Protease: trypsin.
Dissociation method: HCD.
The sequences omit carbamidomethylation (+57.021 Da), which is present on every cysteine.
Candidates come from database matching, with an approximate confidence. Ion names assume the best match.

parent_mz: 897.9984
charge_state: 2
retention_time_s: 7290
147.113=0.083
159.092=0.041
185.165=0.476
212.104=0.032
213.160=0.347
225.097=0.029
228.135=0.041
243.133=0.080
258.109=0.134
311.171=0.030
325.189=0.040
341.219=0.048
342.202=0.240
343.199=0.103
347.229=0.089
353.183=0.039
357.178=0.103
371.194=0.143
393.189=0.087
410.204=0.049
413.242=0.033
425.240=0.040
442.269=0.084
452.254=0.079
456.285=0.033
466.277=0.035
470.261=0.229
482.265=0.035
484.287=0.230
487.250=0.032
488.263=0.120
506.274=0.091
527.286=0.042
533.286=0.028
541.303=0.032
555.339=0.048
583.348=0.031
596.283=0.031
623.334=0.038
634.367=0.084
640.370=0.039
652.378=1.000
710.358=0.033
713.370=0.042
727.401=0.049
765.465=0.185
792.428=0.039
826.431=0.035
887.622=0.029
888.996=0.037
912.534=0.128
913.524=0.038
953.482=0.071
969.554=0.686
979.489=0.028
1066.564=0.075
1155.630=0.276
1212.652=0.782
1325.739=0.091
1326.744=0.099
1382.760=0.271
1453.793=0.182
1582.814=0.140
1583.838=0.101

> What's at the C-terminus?
Lysine (K)

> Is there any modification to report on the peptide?
None.

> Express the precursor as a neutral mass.
A neutral mass of 1793.982 Da follows from (m/z − 1.00728) × 2.

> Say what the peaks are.
y1 +K (147.113); y3 +SI (347.229); y4 +H (484.287); y6 +PA (652.378); y7 +L (765.465); y8 +F (912.534); y9 +G (969.554); y10 +W (1155.630); y11 +G (1212.652); y12 +L (1325.739); y13 +G (1382.760); y14 +A (1453.793); y14++ (727.401); b2 +VI (213.160); b3 +E (342.202); b4 +A (413.242); b5 +G (470.261); b6 +L (583.348); b7 +G (640.370); y4-H2O (466.277); y6-H2O (634.367); b5-H2O (452.254); a2 (185.165); a5 (442.269); parent-H2O++ (888.996); internal-HS (225.097); internal-GLG (228.135); internal-IE (243.133); internal-EAG (258.109); internal-IEAG (371.194); internal-PAHS (393.189); internal-PAHSI (506.274); Imm-W (159.092); y12 M+1 (1326.744)

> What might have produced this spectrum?
VIEAGLGWGFLPAHSIK
Assignment confidence: 99%
Also possible: none found

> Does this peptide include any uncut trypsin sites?
Count: 0.